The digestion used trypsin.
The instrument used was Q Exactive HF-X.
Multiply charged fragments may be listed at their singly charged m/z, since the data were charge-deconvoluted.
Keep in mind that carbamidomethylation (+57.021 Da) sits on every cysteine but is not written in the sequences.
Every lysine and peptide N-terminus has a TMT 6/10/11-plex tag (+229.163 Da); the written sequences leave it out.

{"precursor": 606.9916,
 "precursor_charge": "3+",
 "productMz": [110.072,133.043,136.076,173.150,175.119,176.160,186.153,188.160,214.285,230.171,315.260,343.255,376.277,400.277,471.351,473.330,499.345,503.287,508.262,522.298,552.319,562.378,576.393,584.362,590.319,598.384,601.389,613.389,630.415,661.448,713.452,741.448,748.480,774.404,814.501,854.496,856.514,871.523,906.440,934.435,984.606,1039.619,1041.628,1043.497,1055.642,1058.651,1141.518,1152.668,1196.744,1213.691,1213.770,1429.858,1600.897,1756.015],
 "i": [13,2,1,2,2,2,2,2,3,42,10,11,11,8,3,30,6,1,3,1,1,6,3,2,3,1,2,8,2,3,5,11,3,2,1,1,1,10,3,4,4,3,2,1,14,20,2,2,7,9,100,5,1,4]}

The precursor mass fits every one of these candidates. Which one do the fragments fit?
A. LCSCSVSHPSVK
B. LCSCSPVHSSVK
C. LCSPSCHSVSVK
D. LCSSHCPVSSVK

C; LCSPSCHSVSVK. Matched b and y ions stand at 5 for A, 6 for B, 9 for C and 6 for D.

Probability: 0.99
Identified fragments: 110.072 [imm(H)]; 133.043 [imm(C(cam))]; 230.171 [whole tag]; 315.260 [a1]; 343.255 [b1]; 376.277 [y1]; 503.287 [b2]; 562.378 [y3]; 590.319 [b3]; 661.448 [y4]; 748.480 [y5]; 774.404 [b5]; 906.440 [a6]; 934.435 [b6]